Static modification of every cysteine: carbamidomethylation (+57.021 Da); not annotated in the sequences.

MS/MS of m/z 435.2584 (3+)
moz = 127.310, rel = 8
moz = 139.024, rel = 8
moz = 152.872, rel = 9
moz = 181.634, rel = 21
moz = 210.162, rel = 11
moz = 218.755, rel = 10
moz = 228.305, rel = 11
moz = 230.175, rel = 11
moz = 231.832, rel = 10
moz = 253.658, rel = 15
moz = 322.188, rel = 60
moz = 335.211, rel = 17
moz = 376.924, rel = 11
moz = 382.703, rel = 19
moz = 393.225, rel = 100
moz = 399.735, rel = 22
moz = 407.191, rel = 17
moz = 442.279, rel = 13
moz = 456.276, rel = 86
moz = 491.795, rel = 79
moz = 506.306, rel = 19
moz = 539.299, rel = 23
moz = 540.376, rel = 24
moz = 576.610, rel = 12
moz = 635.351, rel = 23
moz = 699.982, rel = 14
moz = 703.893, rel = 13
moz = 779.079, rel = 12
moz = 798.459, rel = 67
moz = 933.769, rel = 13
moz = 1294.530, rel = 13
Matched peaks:
mz,ion
322.188,y2 +FR
393.225,y3 +A
506.306,y4 +I
253.658,y4²⁺
635.351,y5 +E
382.703,y6²⁺ +E
539.299,y9²⁺ +SLI
540.376,b5
798.459,b7 +EE
Rank 1: LISLIEEIAFR
Chance of being right: 99%
Lower-ranked matches: none in contention
Mods: none; Molecular formula: C61H102N14O17; Calculated mass: 1302.7547 Da; Precursor error: -1.0 ppm; Bonds covered: 6 of 10; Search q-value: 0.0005; Measured neutral mass: 1302.753 Da

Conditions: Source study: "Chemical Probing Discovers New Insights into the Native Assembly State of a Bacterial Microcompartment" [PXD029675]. The sample originates from Salmonella enterica subsp. enterica serovar Typhimurium str. LT2. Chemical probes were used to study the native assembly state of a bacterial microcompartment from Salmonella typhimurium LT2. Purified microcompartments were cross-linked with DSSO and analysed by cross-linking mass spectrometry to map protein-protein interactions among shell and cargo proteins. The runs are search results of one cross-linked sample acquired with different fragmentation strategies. Protein digestion was performed with trypsin. Instrument: Orbitrap Fusion Lumos, CID.